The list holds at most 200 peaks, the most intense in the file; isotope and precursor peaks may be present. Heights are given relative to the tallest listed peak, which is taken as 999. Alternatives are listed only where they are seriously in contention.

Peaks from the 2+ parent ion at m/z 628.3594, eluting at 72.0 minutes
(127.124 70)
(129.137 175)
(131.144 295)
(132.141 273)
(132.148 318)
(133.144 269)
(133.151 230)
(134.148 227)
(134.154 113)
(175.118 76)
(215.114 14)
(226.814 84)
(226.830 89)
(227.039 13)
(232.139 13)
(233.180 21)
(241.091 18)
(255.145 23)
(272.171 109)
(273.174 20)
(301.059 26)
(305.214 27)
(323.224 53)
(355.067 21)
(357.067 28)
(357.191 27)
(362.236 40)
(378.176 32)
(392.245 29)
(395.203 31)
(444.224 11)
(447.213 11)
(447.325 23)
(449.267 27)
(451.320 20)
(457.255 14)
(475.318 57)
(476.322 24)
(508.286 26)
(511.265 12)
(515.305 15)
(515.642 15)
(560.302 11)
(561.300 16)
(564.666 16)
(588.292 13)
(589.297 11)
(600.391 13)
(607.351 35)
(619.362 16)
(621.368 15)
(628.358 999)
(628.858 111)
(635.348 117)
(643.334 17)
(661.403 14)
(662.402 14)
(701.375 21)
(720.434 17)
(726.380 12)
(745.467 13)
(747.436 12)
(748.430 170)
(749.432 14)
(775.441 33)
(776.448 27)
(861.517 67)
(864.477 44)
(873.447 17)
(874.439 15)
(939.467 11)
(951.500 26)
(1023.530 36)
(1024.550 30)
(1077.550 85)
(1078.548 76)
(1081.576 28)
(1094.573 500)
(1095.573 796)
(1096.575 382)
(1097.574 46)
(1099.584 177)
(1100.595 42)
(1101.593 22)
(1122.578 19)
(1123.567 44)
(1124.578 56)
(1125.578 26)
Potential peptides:
#1 (tmtpro)-SGWLLYGR (prob. 99%)
PTMs: a TMTpro tag on the N-terminus; Calculated monoisotopic mass: 1254.7045 Da; Error: -0.2 ppm; Share of listed intensity explained: 53%; Precursor neutral mass: 1254.704 Da; Residues the ladder does not order: none
Interpreted peaks:
127.124,reporter
129.137,reporter
131.144,reporter
132.141,reporter
132.148,reporter
133.144,reporter
133.151,reporter
134.148,reporter
134.154,reporter
175.118,y1
215.114,y2-NH3
232.139,y2
305.214,cleaved tag
357.191,int(GWL)
378.176,y3-NH3
392.245,b1
395.203,y3
449.267,b2
508.286,y4
607.351,a3
621.368,y5
628.358,p 2+
628.858,p 2+ iso1
635.348,b3
720.434,a4
748.430,b4
749.432,b4 iso1
861.517,b5
864.477,y7

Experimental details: The peptides come from proteins digested with trypsin. Which instrument? Orbitrap Fusion Lumos.